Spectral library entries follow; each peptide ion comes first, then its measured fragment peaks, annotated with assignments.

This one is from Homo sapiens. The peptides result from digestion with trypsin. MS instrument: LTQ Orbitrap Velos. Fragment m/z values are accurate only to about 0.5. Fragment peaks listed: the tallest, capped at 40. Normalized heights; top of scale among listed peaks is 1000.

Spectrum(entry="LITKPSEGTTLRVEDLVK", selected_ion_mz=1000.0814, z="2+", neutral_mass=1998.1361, moz=np.array([359.0,732.9,763.8,765.2,768.3,769.4,777.5,791.3,812.1,814.1,821.0,836.9,878.6,887.3,917.9,918.9,926.9,927.7,935.9,943.5,969.3,977.9,982.2,983.0,990.9,1185.6,1230.3,1298.0,1367.2,1379.6,1389.0,1397.0,1415.4,1525.6,1526.6,1543.7,1544.7,1545.8,1640.7,1641.8]), i=np.array([159,90,345,122,86,132,236,99,150,295,83,92,77,285,132,126,1000,453,297,159,234,99,352,121,239,125,141,128,79,81,105,165,102,445,164,770,406,141,605,279]), annotation=["y3","","b14++ or y14-H2O++","","","b7","","","","","b15++","y15++","","y16++","","","b17++","","","y17++","","","","","prec-H2O++","","","","","b13-NH3","","","","b14","b14 isotope","y14","y14 isotope","","b15","b15 isotope"])
P(correct): 99%

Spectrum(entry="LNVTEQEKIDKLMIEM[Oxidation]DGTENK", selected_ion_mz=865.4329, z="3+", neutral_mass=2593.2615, moz=np.array([548.2,663.1,697.6,706.4,713.1,757.0,772.2,789.7,810.2,828.3,828.9,838.1,839.0,844.2,844.9,853.5,854.2,939.3,940.3,988.3,1011.4,1023.9,1024.6,1052.3,1053.3,1055.4,1084.1,1085.4,1103.2,1134.5,1135.2,1167.4,1168.3,1170.5,1183.5,1184.5,1216.6,1224.8,1225.7,1296.4]), i=np.array([241,113,121,193,230,99,245,233,218,259,136,97,188,1000,377,123,98,319,109,124,98,302,191,380,290,125,152,101,127,268,399,182,193,206,385,250,106,207,156,119]), annotation=["y5","y6","","b12++","y12++","","b13++","y20+++","y7","","b14++","","","","","","","y8","y8 isotope","","","b17++","","y9","y9 isotope","b9","y18++","","b19++","y19++","","b20++","","b10","y10","y10 isotope","","b21++","","y11"])
P(correct): 99%

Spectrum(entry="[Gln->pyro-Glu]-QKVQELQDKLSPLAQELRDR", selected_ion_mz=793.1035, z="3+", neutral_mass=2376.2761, moz=np.array([321.2,549.4,592.9,649.7,668.9,672.4,674.4,675.1,680.5,702.0,704.7,709.3,713.6,757.4,771.1,773.1,781.9,825.3,826.5,835.1,883.0,886.5,891.6,892.5,933.6,947.3,952.2,955.9,956.7,1002.7,1008.0,1011.3,1012.2,1020.3,1060.8,1070.7,1093.9,1102.2,1103.2,1251.6]), i=np.array([83,86,168,55,67,56,223,216,129,68,234,54,1000,88,228,62,102,52,159,147,57,127,500,115,59,220,183,153,164,64,86,135,118,104,72,59,77,474,96,60]), annotation=["b3-H2O","y9++","y10++","y11++","","","","","b12-H2O++ or y17+++","","","b6","y12++ or y18+++","","y13++","","b14++","","","y14++","","","y15++","","","","","y16++","","","","y17-H2O++","","y17++","y18-H2O++","","","b19++","",""])
P(correct): 99%